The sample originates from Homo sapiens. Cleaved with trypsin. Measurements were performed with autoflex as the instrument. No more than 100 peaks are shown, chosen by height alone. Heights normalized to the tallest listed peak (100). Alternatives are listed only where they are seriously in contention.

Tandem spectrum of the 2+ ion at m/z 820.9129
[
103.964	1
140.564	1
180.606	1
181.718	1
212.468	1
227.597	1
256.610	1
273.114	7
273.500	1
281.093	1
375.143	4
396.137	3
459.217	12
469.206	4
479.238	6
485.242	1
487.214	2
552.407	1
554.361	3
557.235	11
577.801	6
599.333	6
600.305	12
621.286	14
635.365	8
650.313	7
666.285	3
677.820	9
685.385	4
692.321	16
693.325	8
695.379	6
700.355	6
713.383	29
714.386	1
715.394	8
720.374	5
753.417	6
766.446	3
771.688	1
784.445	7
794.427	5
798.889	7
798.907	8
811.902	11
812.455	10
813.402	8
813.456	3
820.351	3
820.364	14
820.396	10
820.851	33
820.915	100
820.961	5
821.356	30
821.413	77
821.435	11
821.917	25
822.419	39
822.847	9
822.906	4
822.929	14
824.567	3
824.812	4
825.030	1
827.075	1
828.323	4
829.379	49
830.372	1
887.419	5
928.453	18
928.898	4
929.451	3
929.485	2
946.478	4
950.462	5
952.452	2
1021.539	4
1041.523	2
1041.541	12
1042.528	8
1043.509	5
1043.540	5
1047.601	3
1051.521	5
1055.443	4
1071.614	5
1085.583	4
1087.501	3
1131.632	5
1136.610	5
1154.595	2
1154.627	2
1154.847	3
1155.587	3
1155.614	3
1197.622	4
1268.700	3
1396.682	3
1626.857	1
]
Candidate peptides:
  GGSGDILLVHATETDR (prob. 0.90)
PTMs: none
Chemical formula: C68H113N21O26
Monoisotopic mass: 1639.8166 Da
Error: -3.2 ppm
Matched intensity: 58%
Backbone bonds with an ion: 7 of 15
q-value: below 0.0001
Source protein: Rap guanine nucleotide exchange factor 1 (RAPGEF1, Q13905)
Protein's organism: Homo sapiens
Order taken from the database: G1-S3, G4-I6, T12-R16
Annotation:
820.915 p^2
821.413 p^2 iso1
829.379 y7
822.419 p^2 iso3
713.383 b8
821.917 p^2 iso2
928.453 y8
692.321 y6
621.286 y5
600.305 b7
1041.541 y9
459.217 a6
811.902 p-18^2
812.455 b9
693.325 y6 iso1
273.114 y2-17
577.801 y10^2
695.379 b8-18
1136.610 y10-18
794.427 b9-18
720.374 y13^2
685.385 a8
469.206 b6-18
813.456 b9 iso1
929.451 y8 iso1
1154.627 y10
487.214 b6
714.386 b8 iso1